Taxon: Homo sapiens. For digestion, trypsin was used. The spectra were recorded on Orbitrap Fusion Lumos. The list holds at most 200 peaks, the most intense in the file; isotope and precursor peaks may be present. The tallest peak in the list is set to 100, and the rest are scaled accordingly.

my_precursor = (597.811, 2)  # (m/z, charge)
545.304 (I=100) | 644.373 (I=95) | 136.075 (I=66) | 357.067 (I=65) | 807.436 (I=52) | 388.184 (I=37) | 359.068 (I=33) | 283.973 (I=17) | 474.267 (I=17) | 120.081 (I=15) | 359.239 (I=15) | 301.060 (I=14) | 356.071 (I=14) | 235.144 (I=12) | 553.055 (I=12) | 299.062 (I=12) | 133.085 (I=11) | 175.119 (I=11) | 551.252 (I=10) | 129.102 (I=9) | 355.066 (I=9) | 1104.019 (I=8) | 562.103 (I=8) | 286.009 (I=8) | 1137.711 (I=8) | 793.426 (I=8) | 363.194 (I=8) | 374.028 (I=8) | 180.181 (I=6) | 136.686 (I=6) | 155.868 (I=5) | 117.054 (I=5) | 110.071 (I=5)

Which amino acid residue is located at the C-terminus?
That is arginine (R).

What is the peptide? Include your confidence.
(-17.03)-QYLYVADLAR (99%)

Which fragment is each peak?
| m/z | ion |
|---|---|
| 136.075 | immonium Y |
| 175.119 | y1 |
| 359.239 | y3 |
| 388.184 | b3 |
| 474.267 | y4 |
| 545.304 | y5 |
| 551.252 | b4 |
| 644.373 | y6 |
| 807.436 | y7 |